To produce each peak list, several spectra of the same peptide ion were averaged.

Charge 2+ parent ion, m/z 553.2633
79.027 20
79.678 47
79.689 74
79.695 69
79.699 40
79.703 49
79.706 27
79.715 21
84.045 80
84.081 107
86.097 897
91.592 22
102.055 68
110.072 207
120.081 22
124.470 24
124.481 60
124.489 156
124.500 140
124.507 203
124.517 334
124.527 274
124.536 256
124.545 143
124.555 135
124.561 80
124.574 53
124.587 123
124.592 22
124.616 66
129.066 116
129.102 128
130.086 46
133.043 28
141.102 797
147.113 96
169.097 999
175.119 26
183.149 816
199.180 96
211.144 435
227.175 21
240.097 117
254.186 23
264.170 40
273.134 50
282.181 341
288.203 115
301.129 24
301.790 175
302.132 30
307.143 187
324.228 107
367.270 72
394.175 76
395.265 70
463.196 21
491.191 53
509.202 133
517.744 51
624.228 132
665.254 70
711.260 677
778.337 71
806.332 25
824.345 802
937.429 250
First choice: APILSDS[+27.9949]SC[+57.0215]K
Chance of being right: 95%
Competing matches: APILSDSS[+27.9949]C[+57.0215]K - 5%
PTMs: formylation on S7 and carbamidomethylation on C9
Elemental formula: C45H76N12O18S
Calculated monoisotopic mass: 1104.5121 Da
Explained intensity: 67%
Residues whose order the peaks leave open: none
Matched peaks (first sequence): 147.113 = y1; 307.143 = y2; 394.175 = y3; 509.202 = y4; 624.228 = y5; 711.260 = y6; 824.345 = y7; 937.429 = y8; 517.744 = y9²⁺; 169.097 = b2; 282.181 = b3; 395.265 = b4; 129.102 = y1-H2O; 130.086 = y1-NH3; 491.191 = y4-H2O; 806.332 = y7-H2O; 264.170 = b3-H2O; 141.102 = a2; 254.186 = a3; 367.270 = a4; 183.149 = PI-CO internal; 199.180 = IL-CO internal; 211.144 = PI internal; 227.175 = IL internal; 324.228 = PIL internal; 84.081 = K-NH3 immonium; 86.097 = L/I immonium; 133.043 = C(cam) immonium

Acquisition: The sample was prepared from Escherichia coli. The spectra were recorded with HCD fragmentation.